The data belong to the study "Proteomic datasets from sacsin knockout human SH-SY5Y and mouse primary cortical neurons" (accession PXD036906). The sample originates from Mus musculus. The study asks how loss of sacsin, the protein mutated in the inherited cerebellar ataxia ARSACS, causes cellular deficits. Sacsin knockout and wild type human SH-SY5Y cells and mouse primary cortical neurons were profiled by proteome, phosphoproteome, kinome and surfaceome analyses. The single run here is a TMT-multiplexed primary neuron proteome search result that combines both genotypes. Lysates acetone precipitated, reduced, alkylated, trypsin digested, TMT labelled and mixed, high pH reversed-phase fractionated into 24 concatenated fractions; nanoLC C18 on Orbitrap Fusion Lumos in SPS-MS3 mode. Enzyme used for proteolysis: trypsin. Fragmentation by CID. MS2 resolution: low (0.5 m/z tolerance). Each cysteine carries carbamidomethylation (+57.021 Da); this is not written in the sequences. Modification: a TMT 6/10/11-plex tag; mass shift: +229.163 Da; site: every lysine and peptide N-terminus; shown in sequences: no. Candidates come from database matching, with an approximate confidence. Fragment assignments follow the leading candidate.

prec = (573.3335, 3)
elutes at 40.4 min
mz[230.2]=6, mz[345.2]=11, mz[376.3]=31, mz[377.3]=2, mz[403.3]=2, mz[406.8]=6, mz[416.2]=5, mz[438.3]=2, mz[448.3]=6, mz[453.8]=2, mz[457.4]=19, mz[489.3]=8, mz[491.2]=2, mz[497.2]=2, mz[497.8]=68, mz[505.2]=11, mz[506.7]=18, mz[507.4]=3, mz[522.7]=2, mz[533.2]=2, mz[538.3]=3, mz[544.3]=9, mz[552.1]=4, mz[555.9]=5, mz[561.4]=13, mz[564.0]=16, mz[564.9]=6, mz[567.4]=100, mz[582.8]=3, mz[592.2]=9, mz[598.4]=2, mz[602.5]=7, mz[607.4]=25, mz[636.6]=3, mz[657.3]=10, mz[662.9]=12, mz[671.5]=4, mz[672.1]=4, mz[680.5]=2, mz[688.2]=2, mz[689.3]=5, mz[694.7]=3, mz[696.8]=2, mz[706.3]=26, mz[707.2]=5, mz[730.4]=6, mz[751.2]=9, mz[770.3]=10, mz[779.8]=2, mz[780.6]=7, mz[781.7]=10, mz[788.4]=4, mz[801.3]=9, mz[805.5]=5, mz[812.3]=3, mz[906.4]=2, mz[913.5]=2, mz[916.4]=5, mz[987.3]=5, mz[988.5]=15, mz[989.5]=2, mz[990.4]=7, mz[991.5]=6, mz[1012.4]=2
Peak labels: 376.3 -> y1, 377.3 -> y1 13C, 453.8 -> y6++, 457.4 -> b8++, 497.8 -> b9-H2O++, 505.2 -> y2, 506.7 -> b9++, 564.0 -> b10++, 567.4 -> p-H2O+++, 592.2 -> y3, 607.4 -> b11++, 662.9 -> b12-H2O++, 706.3 -> y4, 707.2 -> y4 13C, 805.5 -> y5, 812.3 -> b7, 906.4 -> y6, 913.5 -> b8, 1012.4 -> b9
Peptide matches: {"AAGAAQLTVNSEK": 0.99}
PTMs: only the fixed ones
Error: +0.6 ppm
Bonds covered: 6 of 12
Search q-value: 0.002
From protein: AP-3 complex subunit beta-2 (Ap3b2, Q9JME5)
Order not fixed by the main ion series: A1-L7